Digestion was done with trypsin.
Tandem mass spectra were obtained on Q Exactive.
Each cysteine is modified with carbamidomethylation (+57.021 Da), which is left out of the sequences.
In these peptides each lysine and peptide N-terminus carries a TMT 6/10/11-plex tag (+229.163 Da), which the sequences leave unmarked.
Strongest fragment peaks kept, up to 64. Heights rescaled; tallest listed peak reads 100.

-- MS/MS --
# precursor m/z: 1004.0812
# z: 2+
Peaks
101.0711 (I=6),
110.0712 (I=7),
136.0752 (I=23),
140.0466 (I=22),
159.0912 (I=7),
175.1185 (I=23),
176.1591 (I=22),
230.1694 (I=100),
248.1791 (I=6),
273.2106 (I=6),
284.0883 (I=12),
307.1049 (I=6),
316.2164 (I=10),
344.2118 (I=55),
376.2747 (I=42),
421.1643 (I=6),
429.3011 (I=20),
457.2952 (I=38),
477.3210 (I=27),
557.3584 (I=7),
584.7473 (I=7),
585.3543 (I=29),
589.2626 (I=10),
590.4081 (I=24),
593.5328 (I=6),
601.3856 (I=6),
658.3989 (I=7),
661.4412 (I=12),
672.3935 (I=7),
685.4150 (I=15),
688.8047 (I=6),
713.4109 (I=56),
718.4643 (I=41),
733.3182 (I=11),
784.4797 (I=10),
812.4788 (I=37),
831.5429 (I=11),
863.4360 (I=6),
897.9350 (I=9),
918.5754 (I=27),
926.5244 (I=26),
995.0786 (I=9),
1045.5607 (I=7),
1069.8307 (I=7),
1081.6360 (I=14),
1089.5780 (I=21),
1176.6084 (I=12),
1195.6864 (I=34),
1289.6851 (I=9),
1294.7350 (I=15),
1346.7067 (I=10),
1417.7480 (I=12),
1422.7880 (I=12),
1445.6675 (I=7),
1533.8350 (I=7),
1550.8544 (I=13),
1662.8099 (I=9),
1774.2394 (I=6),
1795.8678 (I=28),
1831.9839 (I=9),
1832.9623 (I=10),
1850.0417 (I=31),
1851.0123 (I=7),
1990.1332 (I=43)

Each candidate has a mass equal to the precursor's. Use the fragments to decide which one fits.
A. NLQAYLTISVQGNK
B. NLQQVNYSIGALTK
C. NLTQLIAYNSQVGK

B, i.e. NLQQVNYSIGALTK. Match counts for b and y ions: 6 for A, 23 for B and 4 for C.

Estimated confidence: confident
Annotated peaks: 376.27 [y1]; 477.32 [y2]; 590.41 [y3]; 661.44 [y4]; 718.46 [y5]; 831.54 [y6]; 918.58 [y7]; 1081.64 [y8]; 1195.69 [y9]; 1294.74 [y10]; 1422.79 [y11]; 1550.85 [y12]; 344.21 [b1]; 457.30 [b2]; 585.35 [b3]; 713.41 [b4]; 812.48 [b5]; 926.52 [b6]; 1089.58 [b7]; 1176.61 [b8]; 1289.69 [b9]; 1346.71 [b10]; 1417.75 [b11]; 1533.84 [y12-NH3]; 316.22 [a1]; 429.30 [a2]; 557.36 [a3]; 685.42 [a4]; 784.48 [a5]; 995.08 [prec-H2O++]; 101.07 [imm(Q)]; 136.08 [imm(Y)]; 230.17 [intact tag]